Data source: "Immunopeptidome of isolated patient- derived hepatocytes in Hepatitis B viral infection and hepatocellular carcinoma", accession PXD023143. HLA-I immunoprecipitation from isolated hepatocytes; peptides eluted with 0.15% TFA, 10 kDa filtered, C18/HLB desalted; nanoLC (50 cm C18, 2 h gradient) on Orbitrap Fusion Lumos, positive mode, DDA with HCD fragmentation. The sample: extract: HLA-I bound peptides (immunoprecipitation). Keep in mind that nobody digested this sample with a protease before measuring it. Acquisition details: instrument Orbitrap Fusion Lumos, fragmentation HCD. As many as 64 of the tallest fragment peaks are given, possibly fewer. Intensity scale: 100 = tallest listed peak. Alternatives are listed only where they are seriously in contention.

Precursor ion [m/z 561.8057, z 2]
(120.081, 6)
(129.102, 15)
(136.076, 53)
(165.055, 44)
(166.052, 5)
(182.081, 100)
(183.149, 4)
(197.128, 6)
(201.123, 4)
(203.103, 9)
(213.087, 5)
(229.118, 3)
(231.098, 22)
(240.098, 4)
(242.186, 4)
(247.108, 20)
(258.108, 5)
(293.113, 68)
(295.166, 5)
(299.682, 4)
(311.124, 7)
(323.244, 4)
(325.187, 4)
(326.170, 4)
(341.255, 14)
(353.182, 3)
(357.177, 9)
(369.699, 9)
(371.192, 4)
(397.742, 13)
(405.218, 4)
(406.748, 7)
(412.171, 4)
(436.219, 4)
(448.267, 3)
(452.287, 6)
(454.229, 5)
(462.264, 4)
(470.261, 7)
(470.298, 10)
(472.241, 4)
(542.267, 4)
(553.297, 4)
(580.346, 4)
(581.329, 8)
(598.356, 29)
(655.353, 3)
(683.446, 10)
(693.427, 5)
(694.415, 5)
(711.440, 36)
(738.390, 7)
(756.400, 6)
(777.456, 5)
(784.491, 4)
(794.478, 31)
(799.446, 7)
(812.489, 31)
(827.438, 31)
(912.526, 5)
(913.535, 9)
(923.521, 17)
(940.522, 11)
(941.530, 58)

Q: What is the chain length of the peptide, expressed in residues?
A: Its length is 9 residues.

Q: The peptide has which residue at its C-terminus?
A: Y = tyrosine.

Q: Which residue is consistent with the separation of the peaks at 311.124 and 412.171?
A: It works out to 101.047, which fits threonine (T) (residue mass 101.048).

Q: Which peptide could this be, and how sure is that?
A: KLVEQLTEY
Confidence: 99%

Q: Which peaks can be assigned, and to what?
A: 136.076 is Y immonium | 182.081 is y1 | 201.123 is internal VE-CO | 203.103 is internal TE-CO | 213.087 is internal TE-H2O | 229.118 is internal VE | 231.098 is internal TE | 240.098 is internal EQ-H2O | 242.186 is b2 | 258.108 is internal EQ | 293.113 is y2-H2O | 299.682 is b5^2 | 311.124 is y2 | 323.244 is b3-H2O | 341.255 is b3 | 353.182 is internal EQL-H2O | 357.177 is internal VEQ | 371.192 is internal EQL | 397.742 is b7-H2O^2 | 406.748 is b7^2 | 412.171 is y3 | 452.287 is b4-H2O | 462.264 is b8-H2O^2 | 470.261 is internal LVEQ | 470.298 is b4 | 472.241 is internal EQLT | 553.297 is p-NH3^2 | 580.346 is b5-H2O | 581.329 is b5-NH3 | 598.356 is b5 | 683.446 is a6 | 693.427 is b6-H2O | 694.415 is b6-NH3 | 711.440 is b6 | 784.491 is a7 | 794.478 is b7-H2O | 812.489 is b7 | 913.535 is a8 | 923.521 is b8-H2O | 941.530 is b8

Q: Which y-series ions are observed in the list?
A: y1, y2 and y3.

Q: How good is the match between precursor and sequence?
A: We calculate m/z 561.8057, so the error is 0.0 ppm.

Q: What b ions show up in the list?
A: b2, b3, b4, b5, b6, b7 and b8.

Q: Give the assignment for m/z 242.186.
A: The identity of the m/z 242.186 peak is b2: the first 2 residues (KL), charge 1+.